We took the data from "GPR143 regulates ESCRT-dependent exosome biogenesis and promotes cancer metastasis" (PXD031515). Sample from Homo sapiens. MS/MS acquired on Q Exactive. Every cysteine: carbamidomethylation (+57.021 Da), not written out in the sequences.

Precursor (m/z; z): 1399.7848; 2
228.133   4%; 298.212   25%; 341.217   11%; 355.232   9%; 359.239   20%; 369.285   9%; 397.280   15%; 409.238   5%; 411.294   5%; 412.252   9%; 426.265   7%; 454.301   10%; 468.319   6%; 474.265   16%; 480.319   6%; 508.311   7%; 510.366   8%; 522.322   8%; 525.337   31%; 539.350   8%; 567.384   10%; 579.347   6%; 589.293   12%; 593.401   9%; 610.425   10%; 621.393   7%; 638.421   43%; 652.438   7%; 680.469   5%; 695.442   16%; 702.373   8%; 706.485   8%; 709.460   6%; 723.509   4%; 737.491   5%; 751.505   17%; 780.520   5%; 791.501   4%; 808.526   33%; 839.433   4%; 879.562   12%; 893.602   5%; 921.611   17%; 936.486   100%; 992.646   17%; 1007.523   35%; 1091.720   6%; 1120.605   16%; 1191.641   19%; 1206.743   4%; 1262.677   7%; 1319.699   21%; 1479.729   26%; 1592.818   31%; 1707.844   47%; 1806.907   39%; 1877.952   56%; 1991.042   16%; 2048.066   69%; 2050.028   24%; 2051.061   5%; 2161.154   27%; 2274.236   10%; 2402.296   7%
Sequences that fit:
#1 LALVQLLGLAVDLCGAALAPHLDDALR	confident, 99%
Formula: C125H212N34O36S | Calculated monoisotopic mass: 2797.5524 Da | Bonds covered: 22 of 26 | From protein: Dynein axonemal assembly factor 5 (DNAAF5, Q86Y56) | Protein positions: 143-169 | Taxon: Homo sapiens
Peaks accounted for:
228.133 → int VQ
298.212 → b3
341.217 → int LVQ
355.232 → int QLL
359.239 → y3
369.285 → a4
397.280 → b4
412.252 → int ALVQ
454.301 → int LVQL
474.265 → y4
508.311 → b5-NH3
525.337 → b5
589.293 → y5
610.425 → a6
621.393 → b6-NH3
638.421 → b6
702.373 → y6
723.509 → a7
751.505 → b7
791.501 → b8-NH3
808.526 → b8
839.433 → y7
921.611 → b9
936.486 → y8
992.646 → b10
1007.523 → y9
1091.720 → b11
1120.605 → y10
1191.641 → y11
1206.743 → b12
1262.677 → y12
1319.699 → y13
1479.729 → y14
1592.818 → y15
1707.844 → y16
1806.907 → y17
1877.952 → y18
1991.042 → y19
2048.066 → y20
2161.154 → y21
2274.236 → y22
2402.296 → y23